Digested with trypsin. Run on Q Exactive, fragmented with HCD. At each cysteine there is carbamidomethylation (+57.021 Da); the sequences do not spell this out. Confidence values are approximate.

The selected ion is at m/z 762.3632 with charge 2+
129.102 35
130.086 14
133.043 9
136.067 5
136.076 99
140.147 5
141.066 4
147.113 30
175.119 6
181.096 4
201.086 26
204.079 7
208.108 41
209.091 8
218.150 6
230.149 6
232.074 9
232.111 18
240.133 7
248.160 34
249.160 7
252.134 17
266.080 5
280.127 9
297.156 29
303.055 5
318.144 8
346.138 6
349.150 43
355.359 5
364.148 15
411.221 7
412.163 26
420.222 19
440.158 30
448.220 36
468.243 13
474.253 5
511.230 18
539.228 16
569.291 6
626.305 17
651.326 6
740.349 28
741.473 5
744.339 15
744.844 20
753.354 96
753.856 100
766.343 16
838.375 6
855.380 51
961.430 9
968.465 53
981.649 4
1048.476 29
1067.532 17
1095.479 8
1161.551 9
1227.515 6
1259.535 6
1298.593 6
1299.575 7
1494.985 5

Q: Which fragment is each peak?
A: y1 +K at 147.113, y2 +T at 248.160, y3 +Y at 411.221, y4 +G at 468.243, y5 +T at 569.291, y6 +G at 626.305, y7 +N at 740.349, y8 +D at 855.380, y9 +I at 968.465, y10 +V at 1067.532, y12 +AC at 1298.593, b3 +QPA at 297.156, y1-18 at 129.102, y1-17 at 130.086, y2-18 at 230.149, b2-18 at 208.108, b2-17 at 209.091, b3-17 at 280.127, b4-17 at 440.158, b5-17 at 539.228, b6-18 at 651.326, b7-18 at 766.343, b11-18 at 1095.479, b12-17 at 1259.535, prec-18^2 at 753.354, prec-17^2 at 753.856, int(AC-28) at 204.079, int(AC) at 232.074, immonium C(cam) at 133.043, immonium Y at 136.076

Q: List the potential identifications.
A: QPACVIDNGTGYTK - near certain

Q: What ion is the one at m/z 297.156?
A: mz=297.156; ion=b3; description=the first 3 residues (QPA), charge 1+

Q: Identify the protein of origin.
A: Actin-related protein 3 (NEMVEDRAFT_v1g165941, A7S3B3), residues 5 to 18 (not unique: other genes encoding it, 1).